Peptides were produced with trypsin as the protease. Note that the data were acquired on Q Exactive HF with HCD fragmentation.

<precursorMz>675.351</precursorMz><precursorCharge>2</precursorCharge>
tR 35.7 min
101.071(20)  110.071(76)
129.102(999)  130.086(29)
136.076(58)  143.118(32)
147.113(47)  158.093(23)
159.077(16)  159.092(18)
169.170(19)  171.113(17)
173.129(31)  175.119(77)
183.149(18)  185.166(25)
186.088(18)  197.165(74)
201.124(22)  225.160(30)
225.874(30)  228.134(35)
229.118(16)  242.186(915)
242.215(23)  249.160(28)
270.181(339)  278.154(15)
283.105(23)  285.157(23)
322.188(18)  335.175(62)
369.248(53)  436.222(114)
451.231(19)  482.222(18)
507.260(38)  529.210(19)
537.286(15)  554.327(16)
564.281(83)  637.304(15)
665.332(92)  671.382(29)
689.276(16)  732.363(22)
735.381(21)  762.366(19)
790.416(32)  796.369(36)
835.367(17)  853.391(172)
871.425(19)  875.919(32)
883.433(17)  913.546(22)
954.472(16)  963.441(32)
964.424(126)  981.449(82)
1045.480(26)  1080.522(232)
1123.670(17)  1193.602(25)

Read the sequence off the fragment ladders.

In neutral form, the 2+ precursor at m/z 675.351 has a mass of 1348.687 Da.

y ions, from the C-terminus, starting at water plus a proton (19.018):
y1 147.113: +128.095 = K
y2 278.154: +131.041 = M
y3 335.175: +57.021 = G
y4 436.222: +101.047 = T
y5 507.260: +71.038 = A
y6 564.281: +57.021 = G
y7 665.332: +101.051 = T
y8 796.369: +131.037 = M
y9 853.391: +57.022 = G
y10 981.449: +128.058 = Q
y11 1080.522: +99.073 = V
y12 1193.602: +113.080 = L/I
From the last y ion to the whole peptide (MH+): 156.09 = V with the terminal +57.02

Reading from the N-terminal end, the b series starts at a proton (1.007):
b2 270.181: +269.174 = a gap consistent with L/I + R
b3 369.248: +99.067 = V
b5 554.327: +185.079 = a gap consistent with A + N, or G + Q

The matching peptide is [Carbamidomethyl]-VIVQGMTGATGMK; 1348.684 Da is its calculated mass. The ladders do not distinguish L from I.

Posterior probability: 0.85
Assigned peaks: 101.071 is immonium Q, 129.102 is a1+, 130.086 is y1-NH3+, 147.113 is y1+, 158.093 is int. QG-CO, 159.077 is int. TG, 186.088 is int. QG, 228.134 is int. VQ, 242.186 is a2+, 270.181 is b2+, 278.154 is y2+, 285.157 is int. VQG, 335.175 is y3+, 369.248 is b3+, 436.222 is y4+, 482.222 is y10-H2O++, 507.260 is y5+, 554.327 is b5+, 564.281 is y6+, 665.332 is y7+, 796.369 is y8+, 853.391 is y9+, 963.441 is y10-H2O+, 964.424 is y10-NH3+, 981.449 is y10+, 1080.522 is y11+, 1193.602 is y12+